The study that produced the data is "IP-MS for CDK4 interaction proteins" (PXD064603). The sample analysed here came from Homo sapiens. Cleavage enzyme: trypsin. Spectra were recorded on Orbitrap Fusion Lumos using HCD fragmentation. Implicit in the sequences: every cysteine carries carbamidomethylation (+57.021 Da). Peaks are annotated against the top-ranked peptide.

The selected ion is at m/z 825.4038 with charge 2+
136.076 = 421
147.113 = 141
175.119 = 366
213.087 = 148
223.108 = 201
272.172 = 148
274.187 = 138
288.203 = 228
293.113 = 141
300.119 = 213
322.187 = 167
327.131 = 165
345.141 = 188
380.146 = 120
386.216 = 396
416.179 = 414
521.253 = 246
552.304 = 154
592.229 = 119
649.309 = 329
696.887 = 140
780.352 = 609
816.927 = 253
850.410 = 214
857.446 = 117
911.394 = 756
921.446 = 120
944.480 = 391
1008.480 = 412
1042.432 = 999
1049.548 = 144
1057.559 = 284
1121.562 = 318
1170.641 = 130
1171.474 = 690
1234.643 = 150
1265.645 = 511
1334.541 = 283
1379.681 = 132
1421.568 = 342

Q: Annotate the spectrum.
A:
175.12,y1
288.20,y2
850.41,y7
921.45,y8
1008.48,y9
1121.56,y10
1234.64,y11
345.14,b3
416.18,b4
857.45,y8-CH4SO
944.48,y9-CH4SO
1057.56,y10-CH4SO
1170.64,y11-CH4SO
327.13,b3-H2O

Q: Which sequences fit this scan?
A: DTQALLSATQAM(+15.99)DLR (0.90)

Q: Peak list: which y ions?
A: y1, y2, y7, y8, y9, y10 and y11.